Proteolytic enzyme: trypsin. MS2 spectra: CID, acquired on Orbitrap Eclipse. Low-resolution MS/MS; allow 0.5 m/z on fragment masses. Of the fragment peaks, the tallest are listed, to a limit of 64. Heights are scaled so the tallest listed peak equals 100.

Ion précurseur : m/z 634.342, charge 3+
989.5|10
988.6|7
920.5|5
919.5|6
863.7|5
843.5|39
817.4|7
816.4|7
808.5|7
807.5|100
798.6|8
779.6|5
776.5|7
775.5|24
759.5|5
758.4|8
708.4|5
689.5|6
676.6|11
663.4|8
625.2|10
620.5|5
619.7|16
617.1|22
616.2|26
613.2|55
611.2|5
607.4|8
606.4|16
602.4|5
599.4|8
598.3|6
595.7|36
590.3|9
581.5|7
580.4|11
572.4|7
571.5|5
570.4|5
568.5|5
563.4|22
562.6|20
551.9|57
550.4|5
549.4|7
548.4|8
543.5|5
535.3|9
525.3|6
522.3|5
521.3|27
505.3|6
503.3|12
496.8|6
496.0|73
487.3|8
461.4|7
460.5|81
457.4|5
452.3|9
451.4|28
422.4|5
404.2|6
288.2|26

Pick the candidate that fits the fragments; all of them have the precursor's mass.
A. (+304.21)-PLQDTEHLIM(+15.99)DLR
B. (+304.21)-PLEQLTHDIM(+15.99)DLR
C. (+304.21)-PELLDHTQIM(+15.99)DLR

Candidate A. Matched b and y ions stand at 14 for A, 8 for B and 9 for C.

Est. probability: 0.99
Annotation: y2+ (288.2), a2+ (487.3), b7++ or y9-H2O++ (563.4), y9++ (572.4), b8++ (619.7), y5+ (663.4), b9++ (676.6), b4+ (758.4), b4+ M+1 (759.5), b11-H2O++ (798.6), b11++ (807.5), b6+ (988.6)